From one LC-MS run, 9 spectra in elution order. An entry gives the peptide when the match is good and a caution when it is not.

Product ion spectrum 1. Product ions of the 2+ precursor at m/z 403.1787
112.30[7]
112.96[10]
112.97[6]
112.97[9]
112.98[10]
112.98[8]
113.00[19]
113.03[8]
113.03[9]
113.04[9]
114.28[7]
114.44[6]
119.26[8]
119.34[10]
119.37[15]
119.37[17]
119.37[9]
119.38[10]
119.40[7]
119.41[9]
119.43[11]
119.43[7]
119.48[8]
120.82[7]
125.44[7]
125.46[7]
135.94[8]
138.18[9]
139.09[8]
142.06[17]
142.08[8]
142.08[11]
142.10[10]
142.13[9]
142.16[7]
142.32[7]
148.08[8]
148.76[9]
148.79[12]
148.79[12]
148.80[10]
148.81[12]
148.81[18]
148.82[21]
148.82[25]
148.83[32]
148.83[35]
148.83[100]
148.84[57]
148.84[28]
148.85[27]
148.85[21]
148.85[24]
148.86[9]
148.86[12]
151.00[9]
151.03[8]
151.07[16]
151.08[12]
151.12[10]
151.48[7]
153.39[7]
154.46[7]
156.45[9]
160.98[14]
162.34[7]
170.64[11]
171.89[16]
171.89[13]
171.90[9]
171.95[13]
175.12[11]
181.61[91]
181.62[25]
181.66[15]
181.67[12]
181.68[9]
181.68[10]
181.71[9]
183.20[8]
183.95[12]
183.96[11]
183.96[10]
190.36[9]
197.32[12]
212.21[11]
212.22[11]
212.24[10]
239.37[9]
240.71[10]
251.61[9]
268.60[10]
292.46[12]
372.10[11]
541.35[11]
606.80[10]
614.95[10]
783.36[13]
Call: no confident match
Precursor neutral mass: 804.343 Da

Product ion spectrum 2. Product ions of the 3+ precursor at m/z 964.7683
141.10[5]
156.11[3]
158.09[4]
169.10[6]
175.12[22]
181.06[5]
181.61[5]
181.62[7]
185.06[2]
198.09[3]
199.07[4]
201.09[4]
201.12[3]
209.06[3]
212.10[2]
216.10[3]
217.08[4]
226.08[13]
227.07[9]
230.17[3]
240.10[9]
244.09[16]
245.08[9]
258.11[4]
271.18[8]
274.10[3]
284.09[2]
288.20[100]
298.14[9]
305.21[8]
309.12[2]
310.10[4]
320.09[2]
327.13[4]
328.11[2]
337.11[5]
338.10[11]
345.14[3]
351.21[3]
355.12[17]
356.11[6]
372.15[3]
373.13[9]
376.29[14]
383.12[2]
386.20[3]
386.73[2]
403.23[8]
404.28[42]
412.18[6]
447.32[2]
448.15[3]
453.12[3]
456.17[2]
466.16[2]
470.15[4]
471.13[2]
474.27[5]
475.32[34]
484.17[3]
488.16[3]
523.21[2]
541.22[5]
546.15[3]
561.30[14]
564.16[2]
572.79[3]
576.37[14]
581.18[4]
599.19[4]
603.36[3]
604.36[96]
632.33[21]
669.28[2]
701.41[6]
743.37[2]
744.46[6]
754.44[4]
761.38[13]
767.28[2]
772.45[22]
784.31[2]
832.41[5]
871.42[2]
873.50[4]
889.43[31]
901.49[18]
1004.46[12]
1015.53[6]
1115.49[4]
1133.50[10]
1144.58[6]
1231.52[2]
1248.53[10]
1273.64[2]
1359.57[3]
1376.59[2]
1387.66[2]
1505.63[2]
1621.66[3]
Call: unassigned
Precursor neutral mass: 2891.283 Da

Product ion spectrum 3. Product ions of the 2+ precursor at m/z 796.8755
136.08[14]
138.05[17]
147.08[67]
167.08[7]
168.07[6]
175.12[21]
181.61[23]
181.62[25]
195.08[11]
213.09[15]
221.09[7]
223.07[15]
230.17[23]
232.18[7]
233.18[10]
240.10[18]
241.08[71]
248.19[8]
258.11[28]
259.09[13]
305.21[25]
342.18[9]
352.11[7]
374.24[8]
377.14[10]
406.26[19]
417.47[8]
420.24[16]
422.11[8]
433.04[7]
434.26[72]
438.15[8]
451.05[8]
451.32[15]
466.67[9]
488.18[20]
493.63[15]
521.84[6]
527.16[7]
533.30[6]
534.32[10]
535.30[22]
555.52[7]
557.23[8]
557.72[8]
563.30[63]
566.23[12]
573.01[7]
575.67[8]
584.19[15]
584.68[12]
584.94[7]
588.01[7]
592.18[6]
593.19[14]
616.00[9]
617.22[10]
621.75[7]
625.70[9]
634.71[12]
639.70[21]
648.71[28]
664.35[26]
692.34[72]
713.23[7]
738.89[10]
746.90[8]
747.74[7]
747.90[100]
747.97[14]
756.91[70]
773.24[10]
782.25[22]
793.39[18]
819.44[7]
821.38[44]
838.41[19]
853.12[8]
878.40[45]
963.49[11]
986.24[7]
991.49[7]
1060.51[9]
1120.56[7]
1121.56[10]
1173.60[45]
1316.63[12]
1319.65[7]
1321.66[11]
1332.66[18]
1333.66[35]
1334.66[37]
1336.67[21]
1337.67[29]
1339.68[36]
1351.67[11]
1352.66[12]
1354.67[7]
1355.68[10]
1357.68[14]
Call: unidentified
Precursor neutral mass: 1591.736 Da

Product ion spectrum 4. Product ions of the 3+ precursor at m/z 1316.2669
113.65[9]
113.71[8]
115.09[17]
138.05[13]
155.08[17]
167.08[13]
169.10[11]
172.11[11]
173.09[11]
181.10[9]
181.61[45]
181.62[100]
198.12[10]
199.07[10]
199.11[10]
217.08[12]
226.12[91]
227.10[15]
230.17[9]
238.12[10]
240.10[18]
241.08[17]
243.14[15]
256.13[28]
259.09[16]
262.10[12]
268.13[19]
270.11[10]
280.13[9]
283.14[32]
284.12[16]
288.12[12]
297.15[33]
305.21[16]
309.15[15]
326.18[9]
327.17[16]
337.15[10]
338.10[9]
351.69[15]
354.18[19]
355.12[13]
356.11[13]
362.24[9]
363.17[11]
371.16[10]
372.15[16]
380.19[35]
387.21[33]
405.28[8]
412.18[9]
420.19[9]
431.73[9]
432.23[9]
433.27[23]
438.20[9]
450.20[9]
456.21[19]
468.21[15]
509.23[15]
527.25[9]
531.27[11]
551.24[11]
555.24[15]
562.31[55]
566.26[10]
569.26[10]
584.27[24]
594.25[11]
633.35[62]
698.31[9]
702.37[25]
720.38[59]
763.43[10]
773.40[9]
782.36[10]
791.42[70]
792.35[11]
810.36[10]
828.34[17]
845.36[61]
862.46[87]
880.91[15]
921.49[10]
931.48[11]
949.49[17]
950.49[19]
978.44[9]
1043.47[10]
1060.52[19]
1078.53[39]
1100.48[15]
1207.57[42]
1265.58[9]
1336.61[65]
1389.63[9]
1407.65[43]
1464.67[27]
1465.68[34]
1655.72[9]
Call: none found
Precursor neutral mass: 3945.779 Da

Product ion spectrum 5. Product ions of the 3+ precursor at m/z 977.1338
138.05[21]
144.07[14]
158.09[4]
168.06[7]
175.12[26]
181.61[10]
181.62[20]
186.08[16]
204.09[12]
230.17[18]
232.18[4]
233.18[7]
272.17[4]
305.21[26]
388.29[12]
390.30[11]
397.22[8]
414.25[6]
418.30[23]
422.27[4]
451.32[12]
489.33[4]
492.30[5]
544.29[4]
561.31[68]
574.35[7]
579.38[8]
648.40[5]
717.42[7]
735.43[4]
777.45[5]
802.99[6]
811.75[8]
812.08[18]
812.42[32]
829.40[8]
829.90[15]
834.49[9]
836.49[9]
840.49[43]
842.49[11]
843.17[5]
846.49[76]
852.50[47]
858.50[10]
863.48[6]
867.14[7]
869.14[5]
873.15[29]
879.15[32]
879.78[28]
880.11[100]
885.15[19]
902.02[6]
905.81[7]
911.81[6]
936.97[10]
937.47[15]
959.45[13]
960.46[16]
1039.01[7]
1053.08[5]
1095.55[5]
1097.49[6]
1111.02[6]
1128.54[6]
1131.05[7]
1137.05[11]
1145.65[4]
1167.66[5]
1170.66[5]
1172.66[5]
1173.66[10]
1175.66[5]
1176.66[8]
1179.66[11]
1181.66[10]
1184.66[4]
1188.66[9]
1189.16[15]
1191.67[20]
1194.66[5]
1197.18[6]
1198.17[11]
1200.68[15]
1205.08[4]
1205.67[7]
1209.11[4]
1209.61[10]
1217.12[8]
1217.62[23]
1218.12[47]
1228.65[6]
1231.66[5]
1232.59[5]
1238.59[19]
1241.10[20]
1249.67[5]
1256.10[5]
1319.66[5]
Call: unassigned
Precursor neutral mass: 2928.380 Da

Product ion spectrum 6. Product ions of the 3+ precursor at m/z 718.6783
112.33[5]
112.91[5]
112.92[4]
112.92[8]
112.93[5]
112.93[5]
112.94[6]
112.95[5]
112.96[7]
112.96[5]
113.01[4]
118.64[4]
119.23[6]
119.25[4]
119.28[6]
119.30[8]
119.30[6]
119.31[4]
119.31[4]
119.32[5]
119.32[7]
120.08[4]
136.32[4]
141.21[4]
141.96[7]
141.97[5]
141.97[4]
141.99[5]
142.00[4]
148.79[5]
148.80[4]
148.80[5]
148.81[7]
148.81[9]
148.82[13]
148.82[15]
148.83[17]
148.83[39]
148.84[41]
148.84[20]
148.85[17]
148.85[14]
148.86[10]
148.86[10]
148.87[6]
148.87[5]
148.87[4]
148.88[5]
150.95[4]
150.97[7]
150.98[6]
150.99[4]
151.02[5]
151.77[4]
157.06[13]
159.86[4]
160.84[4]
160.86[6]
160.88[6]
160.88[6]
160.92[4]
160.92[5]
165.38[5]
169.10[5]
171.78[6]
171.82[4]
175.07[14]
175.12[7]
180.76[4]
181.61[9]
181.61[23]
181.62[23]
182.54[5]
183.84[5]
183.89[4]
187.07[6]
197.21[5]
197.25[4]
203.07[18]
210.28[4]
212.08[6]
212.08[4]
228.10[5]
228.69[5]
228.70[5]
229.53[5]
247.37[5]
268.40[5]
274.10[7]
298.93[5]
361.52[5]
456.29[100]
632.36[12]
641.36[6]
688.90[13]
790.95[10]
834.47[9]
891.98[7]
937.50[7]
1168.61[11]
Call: not identified
Precursor neutral mass: 2153.013 Da

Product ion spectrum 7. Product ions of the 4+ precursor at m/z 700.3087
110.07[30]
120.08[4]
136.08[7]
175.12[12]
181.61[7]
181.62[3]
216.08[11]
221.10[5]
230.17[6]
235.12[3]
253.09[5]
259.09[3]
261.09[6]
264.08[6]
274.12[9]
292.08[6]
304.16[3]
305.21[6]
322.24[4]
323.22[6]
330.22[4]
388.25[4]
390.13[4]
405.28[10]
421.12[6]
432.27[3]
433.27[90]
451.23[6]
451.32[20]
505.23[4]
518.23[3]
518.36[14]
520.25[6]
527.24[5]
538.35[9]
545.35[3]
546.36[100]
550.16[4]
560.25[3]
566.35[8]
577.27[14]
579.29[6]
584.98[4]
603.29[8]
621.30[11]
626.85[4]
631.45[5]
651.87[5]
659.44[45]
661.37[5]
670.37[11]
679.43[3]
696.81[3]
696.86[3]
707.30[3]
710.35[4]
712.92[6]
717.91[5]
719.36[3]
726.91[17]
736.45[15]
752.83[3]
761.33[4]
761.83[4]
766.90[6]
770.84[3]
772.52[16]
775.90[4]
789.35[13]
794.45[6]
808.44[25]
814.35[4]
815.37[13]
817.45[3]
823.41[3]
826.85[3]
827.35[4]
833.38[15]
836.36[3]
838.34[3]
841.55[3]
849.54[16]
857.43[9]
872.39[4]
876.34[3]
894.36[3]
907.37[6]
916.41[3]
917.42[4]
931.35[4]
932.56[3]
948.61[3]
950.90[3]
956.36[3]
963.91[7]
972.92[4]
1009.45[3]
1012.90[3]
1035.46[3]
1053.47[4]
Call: no confident match
Precursor neutral mass: 2797.206 Da

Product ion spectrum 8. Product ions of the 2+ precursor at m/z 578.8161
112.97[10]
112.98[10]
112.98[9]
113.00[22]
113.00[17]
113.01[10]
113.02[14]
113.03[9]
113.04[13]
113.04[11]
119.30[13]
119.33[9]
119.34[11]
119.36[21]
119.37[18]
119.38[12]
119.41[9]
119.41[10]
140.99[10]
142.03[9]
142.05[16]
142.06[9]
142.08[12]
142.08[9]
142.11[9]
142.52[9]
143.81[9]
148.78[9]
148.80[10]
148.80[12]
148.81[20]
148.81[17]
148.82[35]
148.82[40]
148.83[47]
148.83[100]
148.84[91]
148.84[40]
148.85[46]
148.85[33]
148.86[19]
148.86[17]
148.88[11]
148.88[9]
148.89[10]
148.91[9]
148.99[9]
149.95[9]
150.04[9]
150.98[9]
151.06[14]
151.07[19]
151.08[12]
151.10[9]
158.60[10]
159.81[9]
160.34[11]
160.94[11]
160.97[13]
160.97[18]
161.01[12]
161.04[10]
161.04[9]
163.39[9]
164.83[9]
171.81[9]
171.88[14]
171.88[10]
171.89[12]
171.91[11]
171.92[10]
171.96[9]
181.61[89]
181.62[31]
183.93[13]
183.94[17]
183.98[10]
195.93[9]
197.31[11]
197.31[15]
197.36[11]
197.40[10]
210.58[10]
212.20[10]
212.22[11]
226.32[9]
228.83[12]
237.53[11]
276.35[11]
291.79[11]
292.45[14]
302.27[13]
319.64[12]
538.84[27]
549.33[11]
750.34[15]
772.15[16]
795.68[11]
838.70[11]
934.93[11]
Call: no peptide assigned
Precursor neutral mass: 1155.618 Da

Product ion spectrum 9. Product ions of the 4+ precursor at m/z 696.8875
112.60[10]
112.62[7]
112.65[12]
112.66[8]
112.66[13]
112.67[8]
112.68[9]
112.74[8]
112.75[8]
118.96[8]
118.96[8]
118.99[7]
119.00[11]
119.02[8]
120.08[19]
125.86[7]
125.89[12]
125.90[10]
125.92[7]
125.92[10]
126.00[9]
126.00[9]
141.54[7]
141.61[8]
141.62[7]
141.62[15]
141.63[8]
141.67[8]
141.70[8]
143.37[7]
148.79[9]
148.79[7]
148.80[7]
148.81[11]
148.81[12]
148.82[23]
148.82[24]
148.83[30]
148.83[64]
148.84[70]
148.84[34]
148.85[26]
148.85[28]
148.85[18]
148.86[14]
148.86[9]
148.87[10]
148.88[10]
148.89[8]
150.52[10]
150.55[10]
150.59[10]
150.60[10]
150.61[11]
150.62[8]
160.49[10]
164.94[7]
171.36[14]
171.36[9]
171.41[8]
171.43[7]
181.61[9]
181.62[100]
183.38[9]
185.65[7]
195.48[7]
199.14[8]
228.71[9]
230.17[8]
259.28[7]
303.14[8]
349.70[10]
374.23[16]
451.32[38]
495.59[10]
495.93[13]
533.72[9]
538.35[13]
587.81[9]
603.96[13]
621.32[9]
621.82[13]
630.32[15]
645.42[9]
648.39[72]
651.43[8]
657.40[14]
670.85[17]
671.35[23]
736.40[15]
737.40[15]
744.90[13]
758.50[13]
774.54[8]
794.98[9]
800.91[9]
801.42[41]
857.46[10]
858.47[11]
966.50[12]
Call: [TMTpro]-ILAC[Carbamidomethyl]HGTDSVLELFC[Carbamidomethyl]ILSK[TMTpro]
Confidence: fair
Other candidates: none found
Precursor neutral mass: 2783.521 Da
Interpreted peaks: y1 (451.32), y2 (538.35), y3 (651.43), b9++ (630.32), b11++ (736.40), b12++ (800.91), b13++ (857.46), b9-H2O++ (621.32), b10-H2O++ (670.85), imm. F (120.08), b9-H2O++ 13C (621.82), b10-H2O++ 13C (671.35)

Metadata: The sample under study is from Homo sapiens. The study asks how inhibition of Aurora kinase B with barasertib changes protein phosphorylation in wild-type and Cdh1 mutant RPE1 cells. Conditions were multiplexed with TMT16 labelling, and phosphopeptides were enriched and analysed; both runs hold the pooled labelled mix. Peptides were generated by digestion with trypsin. These are HCD spectra acquired on Orbitrap Eclipse.